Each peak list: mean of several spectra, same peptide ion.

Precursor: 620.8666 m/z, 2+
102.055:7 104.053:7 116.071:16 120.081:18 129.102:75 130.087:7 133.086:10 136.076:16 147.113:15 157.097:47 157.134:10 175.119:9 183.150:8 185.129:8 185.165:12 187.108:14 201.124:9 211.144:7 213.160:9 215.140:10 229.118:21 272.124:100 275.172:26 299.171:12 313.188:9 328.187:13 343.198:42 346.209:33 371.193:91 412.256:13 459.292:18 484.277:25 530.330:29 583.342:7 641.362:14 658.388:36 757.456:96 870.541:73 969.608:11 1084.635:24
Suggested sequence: [Carbamyl]-IDVIVQALAGAK [0.99]
Modifications: carbamylation on the N-terminus
Chemical formula: C55H97N15O17
Explained intensity: 86%
Bond coverage: 10 of 11
Protein match: NADH-quinone oxidoreductase subunit G (nuoG, P33602)
Position in protein: 483-494
Organism: Escherichia coli
Matched peaks: 272.124 (b(2)), 757.456 (y(8)), 371.193 (b(3)), 129.102 (a(1)), 870.541 (y(9)), 157.097 (b(1)), 343.198 (a(3)), 658.388 (y(7)), 346.209 (y(4)), 530.330 (y(6)), 275.172 (y(3)), 484.277 (b(4)), 1084.635 (y(11)), 459.292 (y(5)), 147.113 (y(1)), 641.362 (y(7)-NH3), 412.256 (int(IVQA)), 328.187 (int(DVI)), 185.165 (int(VI-CO)), 299.171 (int(VQA)), 969.608 (y(10)), 157.134 (int(AL-CO)), 213.160 (int(VI)), 313.188 (int(QAL)), 201.124 (y(2)-NH3), 185.129 (int(AL)), 583.342 (b(5)), 130.087 (y(1)-NH3)

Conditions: The sample analysed here came from Escherichia coli. Precursors were fragmented using HCD.